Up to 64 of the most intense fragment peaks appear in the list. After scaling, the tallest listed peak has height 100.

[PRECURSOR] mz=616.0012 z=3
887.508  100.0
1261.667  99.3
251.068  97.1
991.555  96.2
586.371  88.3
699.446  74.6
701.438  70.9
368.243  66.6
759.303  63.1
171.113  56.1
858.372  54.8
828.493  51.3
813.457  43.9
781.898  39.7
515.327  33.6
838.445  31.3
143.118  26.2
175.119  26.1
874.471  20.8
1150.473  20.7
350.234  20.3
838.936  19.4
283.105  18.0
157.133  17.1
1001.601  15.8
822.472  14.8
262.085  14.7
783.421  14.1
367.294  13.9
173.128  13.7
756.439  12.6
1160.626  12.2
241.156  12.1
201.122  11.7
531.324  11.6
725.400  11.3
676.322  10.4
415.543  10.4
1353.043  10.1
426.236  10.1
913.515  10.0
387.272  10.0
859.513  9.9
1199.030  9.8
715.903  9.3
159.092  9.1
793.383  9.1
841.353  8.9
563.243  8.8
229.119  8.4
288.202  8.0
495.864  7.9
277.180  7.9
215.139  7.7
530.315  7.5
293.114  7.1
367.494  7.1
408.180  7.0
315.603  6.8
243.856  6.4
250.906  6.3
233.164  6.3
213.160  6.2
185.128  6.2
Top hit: VALDSVTC(+57.02)IWGIKVER
Probability: 99%
Modified residues: carbamidomethylation on C8; Calculated mass: 1844.9819 Da; Error: -0.0 ppm; Share of listed intensity explained: 25%; Measured neutral mass: 1844.982 Da
Matched peaks: a2 (143.118); W immonium (159.092); b2 (171.113); y1 (175.119); y4 (531.324); y13²⁺ (781.898); y14²⁺ (838.445); y7 (887.508); y9 (1160.626); y10 (1261.667)

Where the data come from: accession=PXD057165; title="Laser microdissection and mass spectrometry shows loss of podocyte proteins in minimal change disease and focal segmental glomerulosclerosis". Sample species: Homo sapiens. Conditions of this sample: material: kidney glomeruli (laser-microdissected, FFPE biopsy); clinical group: membranous nephropathy. The sample was digested using trypsin. Spectrometer: Q Exactive.